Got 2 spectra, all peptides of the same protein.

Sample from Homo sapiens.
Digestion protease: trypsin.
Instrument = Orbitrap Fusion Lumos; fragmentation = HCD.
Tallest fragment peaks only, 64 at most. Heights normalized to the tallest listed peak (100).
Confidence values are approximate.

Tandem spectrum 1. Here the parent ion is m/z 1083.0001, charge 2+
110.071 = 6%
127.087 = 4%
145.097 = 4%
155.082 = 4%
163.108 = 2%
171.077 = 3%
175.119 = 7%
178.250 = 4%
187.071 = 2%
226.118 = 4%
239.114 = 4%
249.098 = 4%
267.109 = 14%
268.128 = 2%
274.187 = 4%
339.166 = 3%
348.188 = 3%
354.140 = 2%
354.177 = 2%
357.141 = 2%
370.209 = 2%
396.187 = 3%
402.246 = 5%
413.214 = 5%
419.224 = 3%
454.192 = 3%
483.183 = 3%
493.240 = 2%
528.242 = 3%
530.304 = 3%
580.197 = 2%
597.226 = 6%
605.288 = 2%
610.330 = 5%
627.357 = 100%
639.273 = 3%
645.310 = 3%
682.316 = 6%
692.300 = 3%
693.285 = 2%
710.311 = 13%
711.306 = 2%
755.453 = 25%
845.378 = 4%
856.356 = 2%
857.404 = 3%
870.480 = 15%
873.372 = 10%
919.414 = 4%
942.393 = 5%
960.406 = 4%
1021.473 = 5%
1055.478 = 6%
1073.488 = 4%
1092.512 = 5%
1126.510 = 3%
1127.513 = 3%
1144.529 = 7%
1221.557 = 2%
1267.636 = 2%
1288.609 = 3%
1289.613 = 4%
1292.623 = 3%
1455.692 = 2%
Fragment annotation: y1+ at 175.119, y2+ at 274.187, y3+ at 402.246, y4+ at 530.304, y5+ at 627.357, y6+ at 755.453, y7+ at 870.480, y8+ at 1021.473, y9+ at 1092.512, y11+ at 1292.623, y12+ at 1455.692, b2+ at 267.109, b3+ at 354.140, b4+ at 483.183, b5+ at 597.226, b6+ at 710.311, b7+ at 873.372, b8+ at 960.406, b9+ at 1073.488, b10+ at 1144.529, y5-NH3+ at 610.330, b2-H2O+ at 249.098, b5-NH3+ at 580.197, b6-H2O+ at 692.300, b6-NH3+ at 693.285, b8-H2O+ at 942.393, b9-H2O+ at 1055.478, b9-H2O++ at 528.242, b10-H2O+ at 1126.510, a2+ at 239.114, a6+ at 682.316, a7+ at 845.378, internal PQ at 226.118, internal PQQ at 354.177, H immonium at 110.071, b10-H2O+ isotope at 1127.513
Candidate: HESENLYSIAC(+47.98)DKPQQVR
Match probability: 90%

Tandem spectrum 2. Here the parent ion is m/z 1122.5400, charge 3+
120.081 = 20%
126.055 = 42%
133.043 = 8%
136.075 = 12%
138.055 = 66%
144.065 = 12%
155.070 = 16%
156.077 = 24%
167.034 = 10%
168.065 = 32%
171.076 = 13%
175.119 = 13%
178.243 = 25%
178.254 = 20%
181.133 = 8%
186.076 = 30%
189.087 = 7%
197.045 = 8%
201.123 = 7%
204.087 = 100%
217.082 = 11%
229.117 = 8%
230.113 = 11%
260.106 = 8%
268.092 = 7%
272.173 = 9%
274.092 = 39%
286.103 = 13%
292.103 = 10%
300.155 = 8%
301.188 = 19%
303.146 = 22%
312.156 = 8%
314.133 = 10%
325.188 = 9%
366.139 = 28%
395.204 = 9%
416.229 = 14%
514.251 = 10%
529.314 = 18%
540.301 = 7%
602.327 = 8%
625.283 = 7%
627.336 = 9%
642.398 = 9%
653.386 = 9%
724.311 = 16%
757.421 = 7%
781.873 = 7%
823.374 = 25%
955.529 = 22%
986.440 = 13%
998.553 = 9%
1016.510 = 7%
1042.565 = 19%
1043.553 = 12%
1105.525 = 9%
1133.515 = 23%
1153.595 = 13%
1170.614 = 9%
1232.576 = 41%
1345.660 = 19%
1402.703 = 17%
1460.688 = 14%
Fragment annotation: y1+ at 156.077, y2+ at 303.146, y3+ at 416.229, y4+ at 529.314, y5+ at 642.398, y6+ at 757.421, y8+ at 955.529, y9+ at 1042.565, y10+ at 1170.614, y12+ at 1402.703, b2+ at 217.082, b6+ at 724.311, b7+ at 823.374, b8+ at 986.440, b9+ at 1133.515, b10+ at 1232.576, b11+ at 1345.660, b12+ at 1460.688, y10-NH3+ at 1153.595, a2+ at 189.087, internal PTD at 314.133, internal PTDIL at 540.301, internal PTDILL at 653.386, F immonium at 120.081, C(cam) immonium at 133.043, Y immonium at 136.075
Candidate: TDC(+57.02)PIHVYFVLDTSESVTMQSPTDILLFH
Match probability: 98%

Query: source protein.
Collagen alpha-2(VI) chain (COL6A2, P12110).

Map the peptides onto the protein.
TDCPIHVYFVLDTSESVTMQSPTDILLFH (41-69), HESENLYSIACDKPQQVR (767-784).

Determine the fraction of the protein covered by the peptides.
Residues covered: 47; residues in the protein: 1019; coverage: 5%.